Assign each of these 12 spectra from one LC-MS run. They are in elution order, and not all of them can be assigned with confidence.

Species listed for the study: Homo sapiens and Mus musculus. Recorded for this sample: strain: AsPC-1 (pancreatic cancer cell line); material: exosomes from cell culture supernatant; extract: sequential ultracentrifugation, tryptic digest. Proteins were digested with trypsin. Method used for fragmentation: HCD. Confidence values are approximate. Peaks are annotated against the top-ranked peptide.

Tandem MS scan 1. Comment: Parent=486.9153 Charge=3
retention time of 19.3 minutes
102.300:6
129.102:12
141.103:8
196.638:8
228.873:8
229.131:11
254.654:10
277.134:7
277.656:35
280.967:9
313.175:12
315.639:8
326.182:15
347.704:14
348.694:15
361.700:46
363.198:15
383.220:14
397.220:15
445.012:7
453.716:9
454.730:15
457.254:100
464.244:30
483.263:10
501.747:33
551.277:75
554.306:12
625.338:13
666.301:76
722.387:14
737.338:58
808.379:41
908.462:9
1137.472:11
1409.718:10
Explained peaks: 363.198 (y3), 464.244 (y4), 551.277 (y5), 666.301 (y6), 737.338 (y7), 808.379 (y8), 501.747 (y10(2+)), 457.254 (b4), 229.131 (b4(2+)), 554.306 (b5), 277.656 (b5(2+)), 326.182 (b6(2+)), 722.387 (b7), 361.700 (b7(2+)), 397.220 (b8(2+)), 908.462 (b9), 454.730 (b9(2+))
Candidates:
1. GKRDPPAADSTTSR | 99%

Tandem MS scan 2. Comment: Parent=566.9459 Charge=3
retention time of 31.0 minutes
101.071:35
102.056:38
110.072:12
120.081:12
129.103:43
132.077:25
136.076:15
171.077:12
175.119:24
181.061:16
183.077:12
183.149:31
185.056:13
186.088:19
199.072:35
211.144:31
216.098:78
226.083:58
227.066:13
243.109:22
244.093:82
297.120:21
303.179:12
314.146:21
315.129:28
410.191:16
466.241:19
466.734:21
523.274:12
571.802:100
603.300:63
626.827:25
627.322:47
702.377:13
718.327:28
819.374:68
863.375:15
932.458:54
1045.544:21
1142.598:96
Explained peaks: 175.119 (y1), 303.179 (y2), 466.241 (y3), 603.300 (y4), 718.327 (y5), 819.374 (y6), 410.191 (y6(2+)), 932.458 (y7), 466.734 (y7(2+)), 1045.544 (y8), 523.274 (y8(2+)), 1142.598 (y9), 571.802 (y9(2+)), 244.093 (b2), 315.129 (b3), 626.827 (y10-H2O(2+)), 627.322 (y10-NH3(2+)), 226.083 (b2-H2O), 227.066 (b2-NH3), 297.120 (b3-H2O), 216.098 (a2), 183.149 (internal PL-CO), 186.088 (internal AN), 211.144 (internal PL), 243.109 (internal NQ), 314.146 (internal ANQ), 101.071 (imm(Q)), 102.056 (imm(E)), 110.072 (imm(H)), 136.076 (imm(Y))
Candidates:
1. NEANQPLLTDHYQR | 99%

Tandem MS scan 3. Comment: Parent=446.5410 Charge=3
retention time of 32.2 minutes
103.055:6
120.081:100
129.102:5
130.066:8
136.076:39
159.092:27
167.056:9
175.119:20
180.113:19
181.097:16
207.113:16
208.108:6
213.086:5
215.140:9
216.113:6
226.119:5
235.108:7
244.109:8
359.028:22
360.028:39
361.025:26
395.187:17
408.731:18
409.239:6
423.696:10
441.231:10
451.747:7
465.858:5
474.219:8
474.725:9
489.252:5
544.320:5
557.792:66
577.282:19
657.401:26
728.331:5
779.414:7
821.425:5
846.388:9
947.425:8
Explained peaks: 577.282 (y4), 395.187 (y6(2+)), 846.388 (y7), 423.696 (y7(2+)), 947.425 (y8), 474.219 (y8(2+)), 129.102 (y1-H2O), 120.081 (imm(F)), 159.092 (imm(W)), 474.725 (y8(2+) isotope)
Candidates:
1. FGWTGPDC[+57.0215]NRK | 90%

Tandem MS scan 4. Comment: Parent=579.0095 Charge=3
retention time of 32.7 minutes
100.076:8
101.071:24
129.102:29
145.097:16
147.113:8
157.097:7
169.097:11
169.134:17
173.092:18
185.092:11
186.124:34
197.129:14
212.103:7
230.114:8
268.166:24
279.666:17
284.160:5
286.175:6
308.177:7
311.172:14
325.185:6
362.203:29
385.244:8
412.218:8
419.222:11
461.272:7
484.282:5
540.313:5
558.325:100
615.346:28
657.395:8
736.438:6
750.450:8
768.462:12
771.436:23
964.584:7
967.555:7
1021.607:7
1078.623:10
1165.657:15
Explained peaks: 558.325 (b5), 279.666 (b5(2+)), 615.346 (b6), 308.177 (b6(2+)), 540.313 (b5-H2O)
Candidates:
1. KRVSSGGLTESLFILK | 60%
2. another sequence or form | 40%

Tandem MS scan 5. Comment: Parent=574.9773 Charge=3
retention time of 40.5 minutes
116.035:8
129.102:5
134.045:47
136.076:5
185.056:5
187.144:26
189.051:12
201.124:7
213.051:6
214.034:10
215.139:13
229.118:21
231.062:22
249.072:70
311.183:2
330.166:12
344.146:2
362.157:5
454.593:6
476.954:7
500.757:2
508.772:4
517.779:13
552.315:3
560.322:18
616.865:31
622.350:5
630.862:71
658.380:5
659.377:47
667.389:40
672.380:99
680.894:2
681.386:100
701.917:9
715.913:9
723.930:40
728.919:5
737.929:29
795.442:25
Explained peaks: 134.045 (y1), 249.072 (y2), 362.157 (y3), 311.183 (b3), 517.779 (b10(2+)), 630.862 (b12(2+)), 681.386 (b13(2+)), 737.929 (b14(2+)), 795.442 (b15(2+)), 116.035 (y1-H2O), 231.062 (y2-H2O), 344.146 (y3-H2O), 508.772 (b10-H2O(2+)), 622.350 (b12-NH3(2+)), 672.380 (b13-H2O(2+)), 728.919 (b14-H2O(2+)), 187.144 (internal LT-CO), 201.124 (internal SL), 215.139 (internal LT), 229.118 (internal LD), 330.166 (internal TLD)
Candidates:
1. GPRGPRPQTSLLTLDD | 90%

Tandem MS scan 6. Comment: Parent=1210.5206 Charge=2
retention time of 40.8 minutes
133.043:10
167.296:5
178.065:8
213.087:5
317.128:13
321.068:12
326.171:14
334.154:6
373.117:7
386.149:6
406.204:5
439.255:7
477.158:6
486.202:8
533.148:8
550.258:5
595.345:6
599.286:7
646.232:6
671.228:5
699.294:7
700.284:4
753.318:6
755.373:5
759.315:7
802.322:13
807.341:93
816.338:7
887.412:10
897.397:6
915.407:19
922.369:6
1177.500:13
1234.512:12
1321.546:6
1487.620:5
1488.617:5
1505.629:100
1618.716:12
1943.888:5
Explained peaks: 406.204 (y4), 550.258 (y6), 807.341 (y8), 922.369 (y9), 1177.500 (y12), 1234.512 (y13), 1321.546 (y14), 1505.629 (y16), 753.318 (y16(2+)), 1618.716 (y17), 1943.888 (y20), 317.128 (b3), 477.158 (b4), 802.322 (b7), 915.407 (b8), 1487.620 (y16-H2O), 671.228 (b6-H2O), 897.397 (b8-H2O), 887.412 (a8), 213.087 (internal PD), 321.068 (internal C[+57.0215]C[+57.0215]), 326.171 (internal PDL), 373.117 (internal C[+57.0215]PD), 439.255 (internal PDLL), 486.202 (internal C[+57.0215]PDL), 533.148 (internal C[+57.0215]C[+57.0215]PD), 133.043 (imm(C(cam))), 1488.617 (y16-H2O isotope)
Candidates:
1. GVC[+57.0215]C[+57.0215]PDLLPSSGPGTDPC[+57.0215]GSSSGR | 90%

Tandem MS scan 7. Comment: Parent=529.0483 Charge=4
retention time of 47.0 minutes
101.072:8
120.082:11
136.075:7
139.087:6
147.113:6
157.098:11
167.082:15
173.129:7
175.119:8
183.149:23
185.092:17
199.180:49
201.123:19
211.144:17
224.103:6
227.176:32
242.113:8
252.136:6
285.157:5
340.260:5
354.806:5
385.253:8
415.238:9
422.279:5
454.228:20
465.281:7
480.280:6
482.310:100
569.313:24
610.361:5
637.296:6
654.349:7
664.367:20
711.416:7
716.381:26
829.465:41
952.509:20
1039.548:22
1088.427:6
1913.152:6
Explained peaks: 175.119 (y1), 385.253 (y3), 482.310 (y4), 610.361 (y5), 711.416 (y6), 952.509 (y9), 1039.548 (y10), 201.123 (b2), 654.349 (b7), 465.281 (y4-NH3), 173.129 (a2), 224.103 (internal PSG-H2O), 242.113 (internal PSG), 454.228 (internal PSPTA), 480.280 (internal PTAPI), 101.072 (imm(Q))
Candidates:
1. LSPSPTAPILPSGPSTQPPLR | 90%

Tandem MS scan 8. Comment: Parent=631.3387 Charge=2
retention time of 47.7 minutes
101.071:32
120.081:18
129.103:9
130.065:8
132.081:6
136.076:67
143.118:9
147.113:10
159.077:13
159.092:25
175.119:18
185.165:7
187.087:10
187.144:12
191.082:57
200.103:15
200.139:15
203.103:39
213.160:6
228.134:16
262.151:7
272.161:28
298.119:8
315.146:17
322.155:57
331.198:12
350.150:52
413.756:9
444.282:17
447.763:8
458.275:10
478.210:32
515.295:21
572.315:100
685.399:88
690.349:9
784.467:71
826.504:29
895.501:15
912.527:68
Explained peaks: 175.119 (y1), 262.151 (y2), 458.275 (y4), 515.295 (y5), 572.315 (y6), 685.399 (y7), 784.467 (y8), 912.527 (y9), 350.150 (b2), 478.210 (b3), 895.501 (y9-NH3), 447.763 (y9-H2O(2+)), 322.155 (a2), 185.165 (internal VL-CO), 200.139 (internal QV-CO), 213.160 (internal VL), 228.134 (internal QV), 315.146 (internal WQ), 101.071 (imm(Q)), 136.076 (imm(Y)), 159.092 (imm(W))
Candidates:
1. YWQVLGGPVSR | 99%

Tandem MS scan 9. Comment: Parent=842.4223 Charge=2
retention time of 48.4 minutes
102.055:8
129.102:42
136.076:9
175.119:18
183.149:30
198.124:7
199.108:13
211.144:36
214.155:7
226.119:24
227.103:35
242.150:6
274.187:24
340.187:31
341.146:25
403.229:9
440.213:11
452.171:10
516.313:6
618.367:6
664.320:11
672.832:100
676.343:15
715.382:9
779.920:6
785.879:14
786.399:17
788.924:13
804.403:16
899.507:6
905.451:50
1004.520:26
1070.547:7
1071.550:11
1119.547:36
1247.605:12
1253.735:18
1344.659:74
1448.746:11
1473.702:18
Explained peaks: 175.119 (y1), 274.187 (y2), 403.229 (y3), 516.313 (y4), 676.343 (y5), 804.403 (y6), 905.451 (y7), 1004.520 (y8), 1119.547 (y9), 1247.605 (y10), 1344.659 (y11), 672.832 (y11(2+)), 1473.702 (y12), 785.879 (y13(2+)), 211.144 (b2), 340.187 (b3), 786.399 (y6-H2O), 664.320 (y11-NH3(2+)), 183.149 (a2), 198.124 (internal PQ-CO), 199.108 (internal PE-CO), 226.119 (internal PQ), 227.103 (internal PE), 341.146 (internal PQD), 440.213 (internal PQDV), 102.055 (imm(E))
Candidates:
1. LPEPQDVTQC[+57.0215]LEVR | 99%

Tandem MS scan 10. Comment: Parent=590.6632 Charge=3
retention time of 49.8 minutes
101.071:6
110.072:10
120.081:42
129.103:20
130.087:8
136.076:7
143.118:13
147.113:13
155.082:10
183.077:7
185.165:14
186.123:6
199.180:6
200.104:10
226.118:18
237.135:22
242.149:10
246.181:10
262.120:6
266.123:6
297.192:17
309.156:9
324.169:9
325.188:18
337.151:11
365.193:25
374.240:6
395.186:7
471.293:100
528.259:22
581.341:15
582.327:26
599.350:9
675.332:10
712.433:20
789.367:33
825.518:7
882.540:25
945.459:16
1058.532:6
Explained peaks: 147.113 (y1), 246.181 (y2), 374.240 (y4), 471.293 (y5), 599.350 (y6), 712.433 (y7), 825.518 (y8), 882.540 (y9), 237.135 (b2), 365.193 (b3), 528.259 (b4), 675.332 (b5), 789.367 (b6), 395.186 (b6(2+)), 945.459 (b8), 1058.532 (b9), 129.103 (y1-H2O), 130.087 (y1-NH3), 582.327 (y6-NH3), 155.082 (internal PG), 226.118 (internal QP), 242.149 (internal IQ), 262.120 (internal FN), 266.123 (internal HQ), 325.188 (internal PGAV), 101.071 (imm(Q)), 110.072 (imm(H)), 120.081 (imm(F)), 136.076 (imm(Y))
Candidates:
1. VHQYFNVGLIQPGAVK | 99%

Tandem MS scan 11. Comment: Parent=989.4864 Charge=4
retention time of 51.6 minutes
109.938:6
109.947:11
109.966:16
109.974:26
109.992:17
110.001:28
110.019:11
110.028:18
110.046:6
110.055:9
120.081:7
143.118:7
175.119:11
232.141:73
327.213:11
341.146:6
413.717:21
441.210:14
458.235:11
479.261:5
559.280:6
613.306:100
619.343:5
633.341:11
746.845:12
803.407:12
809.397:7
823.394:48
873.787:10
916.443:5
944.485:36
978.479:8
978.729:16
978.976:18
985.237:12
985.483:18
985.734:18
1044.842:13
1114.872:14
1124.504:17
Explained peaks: 175.119 (y1), 232.141 (y2), 458.235 (y4), 559.280 (y5), 823.394 (y7), 1124.504 (y9), 746.845 (y12(2+)), 916.443 (y15(2+)), 1114.872 (y29(3+)), 327.213 (b3), 613.306 (b6), 413.717 (b8(2+)), 633.341 (b12(2+)), 803.407 (b15(2+)), 873.787 (b24(3+)), 944.485 (b26(3+)), 1044.842 (b28(3+)), 441.210 (y4-NH3), 809.397 (b8-NH3), 143.118 (a2), 985.237 (precursor-NH3(4+)), 341.146 (internal PNE), 120.081 (imm(F)), 985.483 (precursor-NH3(4+) isotope), 985.734 (precursor-NH3(4+) 2nd isotope)
Candidates:
1. AVRGNDGRPTQLPNEVNSAFPLERPDWDYTTPEGR | 90%

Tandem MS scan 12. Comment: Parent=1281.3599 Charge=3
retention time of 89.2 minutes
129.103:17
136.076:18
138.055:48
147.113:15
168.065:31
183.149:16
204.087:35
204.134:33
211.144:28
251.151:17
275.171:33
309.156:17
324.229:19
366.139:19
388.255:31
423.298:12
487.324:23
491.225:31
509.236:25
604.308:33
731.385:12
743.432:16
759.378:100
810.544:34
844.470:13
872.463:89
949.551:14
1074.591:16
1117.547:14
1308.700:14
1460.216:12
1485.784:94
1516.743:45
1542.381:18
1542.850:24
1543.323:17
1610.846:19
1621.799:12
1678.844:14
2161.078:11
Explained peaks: 147.113 (y1), 204.134 (y2), 275.171 (y3), 388.255 (y4), 487.324 (y5), 810.544 (y8), 949.551 (y18(2+)), 509.236 (b5), 759.378 (b7), 872.463 (b8), 1460.216 (b27(2+)), 129.103 (y1-H2O), 491.225 (b5-H2O), 604.308 (b6-H2O), 731.385 (a7), 844.470 (a8), 183.149 (internal LP-CO), 211.144 (internal LP), 251.151 (internal IH), 324.229 (internal LPL), 423.298 (internal PLIV), 136.076 (imm(Y))
Candidates:
1. [-17.0265]-QAPQTIHLPSGEILDVFDAAERYQQAGLPLIVLAGK | 90%